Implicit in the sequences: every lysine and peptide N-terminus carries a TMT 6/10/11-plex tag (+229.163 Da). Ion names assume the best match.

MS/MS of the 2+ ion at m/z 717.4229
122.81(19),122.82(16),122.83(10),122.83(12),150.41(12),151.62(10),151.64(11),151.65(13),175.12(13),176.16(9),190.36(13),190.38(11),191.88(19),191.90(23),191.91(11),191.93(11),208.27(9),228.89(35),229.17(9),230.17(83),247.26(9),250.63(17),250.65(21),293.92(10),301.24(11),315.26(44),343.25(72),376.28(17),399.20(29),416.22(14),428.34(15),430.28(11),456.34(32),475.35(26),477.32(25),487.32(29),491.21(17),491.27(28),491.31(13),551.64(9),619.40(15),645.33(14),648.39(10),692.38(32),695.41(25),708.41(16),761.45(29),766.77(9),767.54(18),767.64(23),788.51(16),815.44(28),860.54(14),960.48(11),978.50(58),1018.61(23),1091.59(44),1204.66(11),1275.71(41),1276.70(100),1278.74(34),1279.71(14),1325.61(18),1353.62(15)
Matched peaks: y1 +R (175.12), y4 +PSG (416.22), y7 +AGT (645.33), y9 +GL (815.44), y10 +Y (978.50), y11 +I (1091.59), b1 +L (343.25), b2 +I (456.34), b3 +Y (619.40), b6 +GLA (860.54), b8 +GT (1018.61), y4-NH3 (399.20), y10-H2O (960.48), a1 (315.26), a2 (428.34), parent-H2O^2 (708.41), tag ion (230.17)
Likeliest peptide: LIYGLAGTPSGR
Estimated probability: 0.99
Formula: C62[13C]4H109N16[15N]O18 | Precursor mass error: +5.0 ppm | Explained intensity: 37% | Backbone bonds with an ion: 7 of 11 | From protein: Adenosylcobalamin-dependent ribonucleoside-triphosphate reductase (nrdJ, A0AB74IA77) | Measured neutral mass: 1432.831 Da

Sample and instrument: Organism of origin: Lacticaseibacillus rhamnosus. The protease used was trypsin. Peptide fragmentation: HCD.